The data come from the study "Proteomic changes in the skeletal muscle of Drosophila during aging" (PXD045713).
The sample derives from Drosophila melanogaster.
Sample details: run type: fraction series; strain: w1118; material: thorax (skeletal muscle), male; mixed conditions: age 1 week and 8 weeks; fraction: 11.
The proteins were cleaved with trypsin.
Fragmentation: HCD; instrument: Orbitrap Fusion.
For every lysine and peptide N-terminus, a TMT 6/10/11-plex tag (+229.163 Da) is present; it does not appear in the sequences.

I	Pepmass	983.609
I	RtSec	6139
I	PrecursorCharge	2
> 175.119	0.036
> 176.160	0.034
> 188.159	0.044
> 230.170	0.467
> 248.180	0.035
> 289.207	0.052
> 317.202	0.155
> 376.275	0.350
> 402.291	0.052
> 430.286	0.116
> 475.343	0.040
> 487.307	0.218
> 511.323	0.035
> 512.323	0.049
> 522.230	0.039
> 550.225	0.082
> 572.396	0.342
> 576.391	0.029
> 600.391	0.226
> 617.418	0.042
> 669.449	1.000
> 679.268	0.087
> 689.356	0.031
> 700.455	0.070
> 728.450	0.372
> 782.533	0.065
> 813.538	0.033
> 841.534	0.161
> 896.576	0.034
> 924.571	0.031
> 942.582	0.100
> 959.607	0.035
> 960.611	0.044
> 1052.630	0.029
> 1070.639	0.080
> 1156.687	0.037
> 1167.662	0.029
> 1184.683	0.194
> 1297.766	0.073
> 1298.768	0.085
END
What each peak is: {"376.275": "y(1)", "475.343": "y(2)", "572.396": "y(3)", "669.449": "y(4)", "782.533": "y(5)", "896.576": "y(6)", "317.202": "b(1)", "430.286": "b(2)", "487.307": "b(3)", "600.391": "b(4)", "728.450": "b(5)", "841.534": "b(6)", "942.582": "b(7)", "1070.639": "b(8)", "1184.683": "b(9)", "1297.766": "b(10)", "924.571": "b(7)-H2O", "1052.630": "b(8)-H2O", "1167.662": "b(9)-NH3", "289.207": "a(1)", "402.291": "a(2)", "700.455": "a(5)", "813.538": "a(6)", "1156.687": "a(9)", "230.170": "tag ion", "1298.768": "b(10) M+1"}
Peptide matches:
1. SLGLQLTQNLPPVK 99%
Formula: C84[13C]8H158N20[15N]2O24 | Intensity explained: 88% | Backbone bonds with an ion: 13 of 13 | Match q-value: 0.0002 | Taxon: Drosophila melanogaster | Measured neutral mass: 1965.203 Da | Order not shown by the fragments: none